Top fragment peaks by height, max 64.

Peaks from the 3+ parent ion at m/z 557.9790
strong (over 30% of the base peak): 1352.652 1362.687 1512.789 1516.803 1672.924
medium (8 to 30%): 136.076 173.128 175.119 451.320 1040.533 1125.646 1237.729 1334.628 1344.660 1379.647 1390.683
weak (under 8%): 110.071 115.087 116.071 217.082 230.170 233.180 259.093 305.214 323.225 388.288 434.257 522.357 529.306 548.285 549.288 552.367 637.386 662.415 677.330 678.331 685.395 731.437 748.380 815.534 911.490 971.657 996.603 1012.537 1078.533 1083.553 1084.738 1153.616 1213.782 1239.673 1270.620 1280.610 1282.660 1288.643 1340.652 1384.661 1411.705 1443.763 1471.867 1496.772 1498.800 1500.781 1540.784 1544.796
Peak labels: 175.119 y1; 305.214 tag ion; 434.257 b1; 548.285 y4; 677.330 y5; 1237.729 b5
Best candidate: (+304.21)-EK(+304.21)EELMER
Confidence in the match: very likely
PTMs: a TMTpro tag on the N-terminus and a TMTpro tag on K2; Chemical formula: C59[13C]14H124N14[15N]4O23S; Share of listed intensity explained: 6%; Protein: Radixin (Rdx, Q5PQK5); Protein's organism: Rattus norvegicus; Neutral mass: 1670.915 Da; Residues the ladder does not order: K2-E3, M6-E7

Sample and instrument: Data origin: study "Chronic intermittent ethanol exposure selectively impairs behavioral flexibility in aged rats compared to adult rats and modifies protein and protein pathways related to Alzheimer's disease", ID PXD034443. In terms of species, the sample is from Rattus norvegicus. Recorded for this sample: material: hippocampus; time: young adult (8 weeks old at start); tmt mix: ethanol gavage and water gavage rats; fraction: 16. Protease for the digest: trypsin. What were the spectra measured on? Q Exactive HF.